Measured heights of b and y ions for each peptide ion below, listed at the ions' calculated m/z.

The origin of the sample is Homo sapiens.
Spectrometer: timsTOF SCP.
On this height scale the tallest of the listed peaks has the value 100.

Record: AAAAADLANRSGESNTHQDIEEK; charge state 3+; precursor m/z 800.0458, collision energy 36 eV
276.155 63 y2
285.156 43 b4
356.193 52 b5
405.198 23 y3
449.717 51 y7 2+
463.246 49 b10 2+
471.220 40 b6
500.241 35 y8 2+
518.282 81 y4
557.262 56 y9 2+
584.304 53 b7
599.794 95 b13 2+
600.778 66 y10 2+
633.309 43 y5
750.856 56 b16 2+
761.368 12 y6
819.385 45 b17 2+
872.398 47 y15 2+
898.427 41 y7
907.917 69 y16 2+
964.459 13 y17 2+
997.470 50 b20 2+
999.474 33 y8
1021.972 75 y18 2+
1057.491 48 y19 2+
1093.009 38 y20 2+
1128.528 100 y21 2+
1500.704 56 b16

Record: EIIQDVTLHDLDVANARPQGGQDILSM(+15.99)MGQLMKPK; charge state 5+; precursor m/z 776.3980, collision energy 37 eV
243.134 77 b2
244.166 49 y2
356.218 54 b3
372.261 43 y3
466.756 48 y8 2+
503.301 19 y4
540.274 61 y9 2+
583.790 83 y10 2+
639.340 77 b11 2+
640.332 100 y11 2+
744.444 31 y6
801.465 33 y7
912.504 29 b8
932.506 29 y8
1066.045 32 y19 2+
1101.563 29 y20 2+
1166.573 23 y10
1194.103 15 y22 2+
1277.674 16 b11

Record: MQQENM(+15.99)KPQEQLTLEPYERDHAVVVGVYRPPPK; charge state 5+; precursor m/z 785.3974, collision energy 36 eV
260.106 83 b2
388.165 54 b3
438.271 51 y4
594.372 71 y5
694.800 81 b11 2+
757.436 100 y6
856.504 40 y7
1012.594 92 y9
1210.731 40 y11

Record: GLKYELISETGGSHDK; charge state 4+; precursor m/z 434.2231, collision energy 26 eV
262.140 53 y2
300.640 80 y6 2+
351.164 87 y7 2+
399.199 86 y3
462.271 34 b4
543.252 94 y5
591.314 16 b5
600.274 66 y6
701.321 100 y7
704.398 56 b6
817.482 66 b7
830.364 64 y8
917.396 64 y9

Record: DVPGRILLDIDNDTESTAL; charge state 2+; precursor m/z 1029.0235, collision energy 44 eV
391.219 100 y4
520.261 56 y5
621.309 66 y6
638.362 44 b6
736.336 67 y7
751.446 30 b7
850.379 20 y8
864.530 92 b8
965.406 10 y9
979.557 25 b9
1092.641 65 b10
1193.517 92 y11
1207.668 46 b11

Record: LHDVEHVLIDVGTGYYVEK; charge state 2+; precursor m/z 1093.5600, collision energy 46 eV
276.155 58 y2
366.177 40 b3
375.224 45 y3
465.246 100 b4
594.288 24 b5
731.347 33 b6
830.416 5 b7
916.441 31 y8
943.500 31 b8
1015.509 20 y9
1130.536 35 y10
1171.611 25 b10
1243.620 26 y11
1356.705 22 y12

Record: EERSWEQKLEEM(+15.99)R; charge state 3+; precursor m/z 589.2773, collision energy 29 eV
344.656 93 b5 2+
347.165 96 y5 2+
411.213 83 y6 2+
415.194 45 b3
451.197 22 y3
473.207 65 b7 2+
475.242 71 y7 2+
502.226 70 b4
537.254 82 b8 2+
539.763 100 y8 2+
580.240 86 y4
593.796 99 b9 2+
658.318 32 b10 2+
676.319 70 y10 2+
688.305 43 b5
693.324 74 y5
722.839 74 b11 2+
817.348 84 b6
821.419 41 y6
945.406 57 b7
949.477 8 y7
1073.501 22 b8
1186.585 27 b9

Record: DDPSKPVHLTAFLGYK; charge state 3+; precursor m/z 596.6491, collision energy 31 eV
310.176 60 y2
367.198 100 y3
438.714 70 b8 2+
480.282 39 y4
495.256 76 b9 2+
525.293 59 y9 2+
543.241 43 b5
545.780 85 b10 2+
581.299 60 b11 2+
623.353 62 y11 2+
627.350 47 y5
640.294 49 b6
654.833 59 b12 2+
687.401 95 y12 2+
698.387 35 y6
711.375 48 b13 2+
730.917 78 y13 2+
739.362 12 b7
739.886 45 b14 2+
779.443 74 y14 2+
799.435 71 y7
912.519 34 y8
1245.699 52 y11

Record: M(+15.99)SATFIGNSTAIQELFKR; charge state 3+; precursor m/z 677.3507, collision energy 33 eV
235.075 57 b2
306.112 69 b3
410.737 16 y6 2+
467.279 93 y7 2+
502.798 100 y8 2+
554.228 69 b5
563.366 93 y4
596.838 28 y10 2+
653.859 74 y11 2+
682.370 73 y12 2+
692.409 73 y5
738.912 86 y13 2+
812.446 98 y14 2+
820.468 67 y6
838.376 39 b8
862.970 89 y15 2+
898.489 87 y16 2+
925.408 7 b9
933.552 41 y7
942.005 84 y17 2+
1004.589 68 y8
1105.636 43 y9
1363.733 91 y12